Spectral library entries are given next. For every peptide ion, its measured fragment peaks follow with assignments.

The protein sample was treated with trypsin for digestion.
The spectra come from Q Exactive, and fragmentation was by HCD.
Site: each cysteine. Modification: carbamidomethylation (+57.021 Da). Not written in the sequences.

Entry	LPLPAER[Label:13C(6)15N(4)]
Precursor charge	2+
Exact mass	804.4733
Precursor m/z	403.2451
Mass;Rel. Int.;assignment
101.072;4;
102.055;3;Imm-E
110.072;32;
116.071;54;
120.081;32;
129.103;28;
130.087;16;
136.076;24;
137.117;19;
143.082;22;
143.118;5;
147.113;20;
157.134;13;
158.092;4;
159.092;7;
161.092;24;
171.077;4;
175.120;17;
183.150;79;a2
185.128;29;y1
185.166;17;
187.144;15;
189.087;11;
195.088;8;
197.129;9;
199.180;3;
201.124;8;
202.108;3;
210.025;4;
211.145;40;b2
219.054;3;
230.149;3;
235.965;3;
241.634;21;y4^2
248.161;4;
253.094;4;
288.205;20;
298.141;3;int. PAE
310.114;4;
322.187;17;
346.702;10;y6^2
362.872;3;
367.008;7;
374.686;15;
384.861;8;
385.207;4;y3
385.676;4;
395.181;3;
411.163;4;
437.217;3;
452.732;3;
453.230;8;
464.238;3;
481.258;4;
482.260;100;y4
496.276;4;
515.331;4;
577.323;3;
595.345;18;y5
611.305;8;
623.278;12;
692.398;23;y6
694.310;4;
805.376;9;
Estimated confidence: near certain, 98%

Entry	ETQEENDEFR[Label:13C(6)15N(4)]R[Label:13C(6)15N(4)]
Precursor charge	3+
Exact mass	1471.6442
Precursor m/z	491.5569
Mass;Rel. Int.;assignment
101.072;47;Imm-Q
102.056;49;a1
110.072;25;
115.022;16;
120.081;44;Imm-F
120.095;30;
122.098;15;
129.103;34;
136.062;23;
136.076;42;
137.105;10;
137.117;72;
140.071;46;
141.102;53;
145.098;42;
147.113;17;
152.057;10;
155.128;22;
160.043;38;
167.082;17;
167.104;29;
169.098;48;
173.093;17;
173.129;18;
175.120;16;
178.054;43;
183.114;21;
185.093;34;
185.128;97;y1
195.077;23;
200.140;51;
201.124;18;
210.026;35;
213.088;22;b2-H2O
224.126;17;
228.135;25;
235.108;19;
240.135;9;
241.083;20;
249.657;14;y3^2
250.119;16;
252.036;9;
255.024;29;
257.040;10;
294.048;9;
314.178;38;y4^2
323.137;16;
406.227;100;
428.714;17;y6^2
445.026;40;
484.226;15;y7-H2O^2
485.286;20;
493.233;25;y7^2
548.749;22;y8-H2O^2
557.757;55;y8^2
572.315;25;
612.776;17;y9-H2O^2
613.272;41;y9-NH3^2
643.354;78;
673.387;34;
682.349;19;
714.389;72;
753.386;36;
811.443;44;
Estimated confidence: near certain, 99%

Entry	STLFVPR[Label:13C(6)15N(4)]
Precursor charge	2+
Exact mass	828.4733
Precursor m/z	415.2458
Mass;Rel. Int.;assignment
101.072;14;
102.056;13;
103.040;14;
110.072;32;
116.071;33;
120.081;100;Imm-F
129.103;19;
133.087;11;
136.076;50;
137.104;18;
137.117;47;
143.081;28;
143.118;19;
147.113;9;
155.082;5;
155.128;24;
157.134;9;
161.092;27;a2
167.105;5;
171.077;12;b2-H2O
173.129;60;
175.119;12;
185.128;53;y1
185.165;5;
187.145;21;
189.087;25;b2
197.129;12;
201.124;30;
202.108;34;
207.113;5;
215.140;14;
216.123;10;
221.965;4;
230.079;6;
233.165;29;
247.086;6;
248.089;15;
261.160;13;
264.156;32;
265.991;11;
282.180;23;y2
294.963;11;
297.964;11;
298.213;13;
313.197;9;
323.997;52;
350.876;4;
354.986;33;
368.890;22;
369.885;9;
378.871;75;
379.869;6;
381.249;27;y3
396.882;20;
397.281;10;
401.289;6;
405.684;23;
528.318;75;y4
569.328;11;
627.379;12;
629.396;4;
641.404;34;y5
716.426;14;
745.475;4;
Estimated confidence: near certain, 99%